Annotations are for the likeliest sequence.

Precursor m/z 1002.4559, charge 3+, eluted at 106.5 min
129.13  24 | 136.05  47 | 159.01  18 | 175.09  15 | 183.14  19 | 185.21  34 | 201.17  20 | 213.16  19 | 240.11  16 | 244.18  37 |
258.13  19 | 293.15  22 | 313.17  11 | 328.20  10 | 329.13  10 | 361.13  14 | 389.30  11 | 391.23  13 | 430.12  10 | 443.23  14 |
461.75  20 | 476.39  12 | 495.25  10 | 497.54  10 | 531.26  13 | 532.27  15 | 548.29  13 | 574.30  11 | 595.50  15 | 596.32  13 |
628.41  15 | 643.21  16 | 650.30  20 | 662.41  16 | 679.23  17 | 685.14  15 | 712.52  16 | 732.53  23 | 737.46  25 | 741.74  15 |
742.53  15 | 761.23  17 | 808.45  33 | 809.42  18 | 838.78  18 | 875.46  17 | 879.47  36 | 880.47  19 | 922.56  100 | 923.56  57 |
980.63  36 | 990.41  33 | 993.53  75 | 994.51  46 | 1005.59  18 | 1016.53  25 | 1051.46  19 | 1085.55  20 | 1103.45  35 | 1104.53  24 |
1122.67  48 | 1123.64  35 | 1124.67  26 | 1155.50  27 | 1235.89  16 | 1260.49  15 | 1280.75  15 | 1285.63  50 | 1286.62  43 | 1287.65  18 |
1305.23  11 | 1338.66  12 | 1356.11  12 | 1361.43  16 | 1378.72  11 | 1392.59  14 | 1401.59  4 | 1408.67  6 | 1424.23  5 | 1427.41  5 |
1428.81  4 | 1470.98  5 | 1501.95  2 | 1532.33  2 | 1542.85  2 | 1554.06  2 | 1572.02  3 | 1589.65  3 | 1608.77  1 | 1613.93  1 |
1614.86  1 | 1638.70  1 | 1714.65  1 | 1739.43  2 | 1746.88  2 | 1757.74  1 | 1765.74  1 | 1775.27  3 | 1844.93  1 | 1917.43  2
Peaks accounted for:
244.18,y2
391.23,y3
313.17,y5++
712.52,y6
922.56,y8
461.75,y8++
993.53,y9
497.54,y9++
1122.67,y10
1285.63,y11
1542.85,y14
1613.93,y15
213.16,b2
328.20,b3
443.23,b4
875.46,b8
990.41,b9
1103.45,b10
1392.59,b13
732.53,b14++
761.23,b15++
129.13,y1-H2O
808.45,y7-NH3
1589.65,b16-H2O
185.21,a2
136.05,Y immonium
809.42,y7-NH3 13C
923.56,y8 13C
994.51,y9 13C
1286.62,y11 13C
1614.86,y15 13C
Sequences that fit:
* VLDDSDDDDLSSDAGSLYEAPLSYAFPK: almost certain
Molecular formula: C131H193N29O52; Monoisotopic mass: 3004.3349 Da; Precursor mass error: +3.6 ppm; Precursor neutral mass: 3004.346 Da; Order taken from the database: V1-L2, S5-D8, S11-D13, S16-L17, P21-L22, Y24-A25, P27-K28

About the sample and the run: The biological material was derived from Mus musculus. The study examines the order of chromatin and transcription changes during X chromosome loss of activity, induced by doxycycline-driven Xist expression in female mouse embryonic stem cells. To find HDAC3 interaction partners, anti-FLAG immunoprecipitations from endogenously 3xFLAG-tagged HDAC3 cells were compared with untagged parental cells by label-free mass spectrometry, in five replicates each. Sample conditions: strain: TX1072 female embryonic stem cell line or derived clone; material: embryonic stem cell nuclear extract; extract: anti-FLAG immunoprecipitation, on-bead digest. The protease here was trypsin. The measurements used Orbitrap Fusion as the mass spectrometer and HCD for fragmentation. The fragment scans are low resolution (about ±0.5 m/z).